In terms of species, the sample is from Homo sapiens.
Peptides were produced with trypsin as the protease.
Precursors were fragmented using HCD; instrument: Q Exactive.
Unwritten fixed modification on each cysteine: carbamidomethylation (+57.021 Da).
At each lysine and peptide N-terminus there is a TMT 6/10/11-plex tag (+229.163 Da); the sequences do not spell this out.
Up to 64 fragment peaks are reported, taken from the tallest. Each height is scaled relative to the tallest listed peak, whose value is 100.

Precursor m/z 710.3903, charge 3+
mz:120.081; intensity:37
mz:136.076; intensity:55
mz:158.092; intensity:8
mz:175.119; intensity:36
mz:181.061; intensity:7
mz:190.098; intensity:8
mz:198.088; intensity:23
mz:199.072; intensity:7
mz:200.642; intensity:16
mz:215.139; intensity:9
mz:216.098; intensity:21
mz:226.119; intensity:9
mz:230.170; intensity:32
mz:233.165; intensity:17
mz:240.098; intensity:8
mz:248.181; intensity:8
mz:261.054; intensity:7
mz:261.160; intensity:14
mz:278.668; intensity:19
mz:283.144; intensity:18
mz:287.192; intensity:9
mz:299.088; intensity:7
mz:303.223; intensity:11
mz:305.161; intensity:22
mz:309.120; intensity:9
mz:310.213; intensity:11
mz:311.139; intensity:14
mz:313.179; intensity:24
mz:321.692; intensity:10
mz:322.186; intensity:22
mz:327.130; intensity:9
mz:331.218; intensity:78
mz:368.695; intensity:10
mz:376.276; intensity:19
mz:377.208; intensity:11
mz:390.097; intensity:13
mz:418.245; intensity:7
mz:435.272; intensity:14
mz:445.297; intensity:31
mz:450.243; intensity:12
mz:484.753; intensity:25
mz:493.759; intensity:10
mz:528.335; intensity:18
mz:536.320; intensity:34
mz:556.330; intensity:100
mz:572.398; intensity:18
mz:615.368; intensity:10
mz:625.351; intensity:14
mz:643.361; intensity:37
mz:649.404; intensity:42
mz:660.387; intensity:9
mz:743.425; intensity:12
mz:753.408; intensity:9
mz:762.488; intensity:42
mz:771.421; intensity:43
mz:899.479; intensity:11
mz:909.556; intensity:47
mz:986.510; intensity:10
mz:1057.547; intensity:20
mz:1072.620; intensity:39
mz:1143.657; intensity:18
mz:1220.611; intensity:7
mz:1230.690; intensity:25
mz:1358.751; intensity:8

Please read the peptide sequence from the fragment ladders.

Neutral mass 2128.149 Da (precursor m/z 710.3903, 3+).

The y-ion series, read from the C-terminus, with a start of 19.018 (water plus a proton):
y1 175.119: +156.101 = R
y2 322.186: +147.067 = F
y3 435.272: +113.086 = L/I
y4 536.320: +101.048 = T
y5 649.404: +113.084 = L/I
y6 762.488: +113.084 = L/I
y7 909.556: +147.068 = F
y8 1072.620: +163.064 = Y
y9 1143.657: +71.037 = A
y10 1230.690: +87.033 = S
y11 1358.751: +128.061 = Q
From the last y ion to the whole peptide (MH+): 770.41 = a gap, left open

b ladder, read from the N-terminal end, beginning with a proton (1.007):
b1 331.218: +330.211 = T with the terminal +229.16
b3 556.330: +225.112 = tentatively P + Q, order unknown
b4 643.361: +87.031 = S
b5 771.421: +128.060 = Q
b6 899.479: +128.058 = Q
b7 986.510: +87.031 = S
b8 1057.547: +71.037 = A
b9 1220.611: +163.064 = Y

The steps fix T[225.112 Da]SQQSAYFLLTLFR, where a mass stands for residues that they leave open. L is written for L/I.

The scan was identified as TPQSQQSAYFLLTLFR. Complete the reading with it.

Gap 225.112 -> PQ (225.111)
The whole peptide comes to 2128.152 Da, against 2128.149 measured.

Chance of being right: 0.99
Ions assigned: y_1 = 175.119 | y_2 = 322.186 | y_3 = 435.272 | y_4 = 536.320 | y_5 = 649.404 | y_6 = 762.488 | y_7 = 909.556 | y_8 = 1072.620 | y_9 = 1143.657 | y_10 = 1230.690 | y_11 = 1358.751 | b_1 = 331.218 | b_3 = 556.330 | b_4 = 643.361 | b_5 = 771.421 | b_6 = 899.479 | b_7 = 986.510 | b_8 = 1057.547 | b_9 = 1220.611 | y_1-NH3 = 158.092 | y_2-NH3 = 305.161 | y_3-NH3 = 418.245 | b_4-H2O = 625.351 | b_5-H2O = 753.408 | a_1 = 303.223 | a_3 = 528.335 | a_4 = 615.368 | a_5 = 743.425 | QS-H2O internal = 198.088 | LT internal = 215.139 | QS internal = 216.098 | PQ internal = 226.119 | FL-CO internal = 233.165 | FL internal = 261.160 | YF-CO internal = 283.144 | YF internal = 311.139 | imm(F) = 120.081 | imm(Y) = 136.076 | tag ion = 230.170